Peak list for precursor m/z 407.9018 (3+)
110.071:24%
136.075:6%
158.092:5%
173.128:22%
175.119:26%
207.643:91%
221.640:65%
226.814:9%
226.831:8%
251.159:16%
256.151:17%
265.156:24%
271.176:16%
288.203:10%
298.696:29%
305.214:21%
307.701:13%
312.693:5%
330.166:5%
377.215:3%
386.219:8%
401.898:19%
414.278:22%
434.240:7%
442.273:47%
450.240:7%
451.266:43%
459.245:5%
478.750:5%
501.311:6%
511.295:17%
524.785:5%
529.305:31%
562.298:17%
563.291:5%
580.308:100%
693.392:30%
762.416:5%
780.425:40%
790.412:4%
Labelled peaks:
110.07 immonium H
136.08 immonium Y
158.09 y1-17
175.12 y1
221.64 b1(2+)
256.15 b2-18(2+)
265.16 b2(2+)
271.18 y2-17
288.20 y2
305.21 tag ion
312.69 b3-18(2+)
330.17 internal SIE
377.22 b4-18(2+)
386.22 b4(2+)
401.90 precursor-18(3+)
414.28 a1
434.24 y3-17
442.27 b1
451.27 y3
501.31 a2
511.30 b2-18
529.31 b2
562.30 y4-18
580.31 y4
693.39 y5
762.42 y6-18
780.43 y6
Peptide candidates:
* [TMTpro]-HSIEYLR - 0.99
Modified residues: a TMTpro tag on the N-terminus | Precursor error: -0.2 ppm | Explained intensity: 74% | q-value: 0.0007 | Measured neutral mass: 1220.684 Da | Residues whose order the peaks leave open: none

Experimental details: Proteins were digested with trypsin. Data were collected on Orbitrap Fusion Lumos.